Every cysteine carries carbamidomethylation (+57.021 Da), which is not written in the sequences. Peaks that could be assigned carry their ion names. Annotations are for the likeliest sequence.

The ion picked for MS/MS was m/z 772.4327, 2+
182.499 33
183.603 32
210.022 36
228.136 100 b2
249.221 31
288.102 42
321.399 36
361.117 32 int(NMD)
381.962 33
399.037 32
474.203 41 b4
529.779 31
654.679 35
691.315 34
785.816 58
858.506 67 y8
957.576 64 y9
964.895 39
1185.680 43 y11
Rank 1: LNMDIVSGLNNLIK - highly likely, 90%
Elemental formula: C67H118N18O21S
Calculated mass: 1542.8440 Da
Mass error: +4.5 ppm
Explained intensity: 42%
Bond coverage: 5 of 13
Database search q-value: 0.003
Observed mass: 1542.851 Da
Residues the ladder does not order: L1-N2, S7-K14

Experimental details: Conditions of this sample: organism: Plasmodium falciparum; strain: NF54; extract: streptavidin pull-down of biotinylated proteins; method: nanoLC-MS/MS Orbitrap Exploris 480 DDA positive mode. Peptides were produced with trypsin as the protease. Fragmented by HCD.